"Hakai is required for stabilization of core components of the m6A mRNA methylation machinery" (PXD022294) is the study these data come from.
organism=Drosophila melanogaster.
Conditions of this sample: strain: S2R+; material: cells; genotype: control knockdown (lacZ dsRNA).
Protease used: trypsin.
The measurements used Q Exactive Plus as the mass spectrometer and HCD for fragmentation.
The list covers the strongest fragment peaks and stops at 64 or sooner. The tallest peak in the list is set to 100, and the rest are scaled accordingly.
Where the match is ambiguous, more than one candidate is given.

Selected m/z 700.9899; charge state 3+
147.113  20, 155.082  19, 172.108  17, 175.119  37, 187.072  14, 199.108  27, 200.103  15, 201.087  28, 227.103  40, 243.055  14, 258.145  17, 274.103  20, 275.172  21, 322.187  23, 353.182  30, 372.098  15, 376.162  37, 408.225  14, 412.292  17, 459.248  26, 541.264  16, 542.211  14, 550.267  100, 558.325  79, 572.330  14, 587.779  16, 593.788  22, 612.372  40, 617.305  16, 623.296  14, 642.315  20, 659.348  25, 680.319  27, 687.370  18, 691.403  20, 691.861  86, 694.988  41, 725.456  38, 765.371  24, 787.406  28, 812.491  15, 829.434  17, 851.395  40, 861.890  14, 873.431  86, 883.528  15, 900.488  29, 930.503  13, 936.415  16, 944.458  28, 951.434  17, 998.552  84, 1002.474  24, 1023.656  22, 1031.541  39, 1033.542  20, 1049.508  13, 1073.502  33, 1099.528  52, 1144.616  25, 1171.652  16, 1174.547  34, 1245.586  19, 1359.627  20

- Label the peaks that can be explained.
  [(172.108, "a2"), (175.119, "y1"), (200.103, "b2"), (322.187, "y2"), (459.248, "y3"), (572.330, "y4"), (587.779, "y9^2"), (623.296, "y10^2"), (680.319, "y11^2"), (694.988, "parent-18^3"), (765.371, "y13^2"), (829.434, "y6"), (851.395, "y15^2"), (944.458, "y7"), (951.434, "y17^2"), (1073.502, "y8"), (1174.547, "y9"), (1245.586, "y10"), (1359.627, "y11")]

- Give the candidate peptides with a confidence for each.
  QAAEGDGLNATEDQELHFR
Probability correct: 99%
Runners-up: none

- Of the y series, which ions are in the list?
  y1, y2, y3, y4, y6, y7, y8, y9, y10, y11, y13, y15 and y17.

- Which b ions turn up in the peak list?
  b2.

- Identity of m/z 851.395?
  The signal at m/z 851.395 corresponds to y15^2, namely the last 15 residues (GDGLNATEDQELHFR), charge 2+.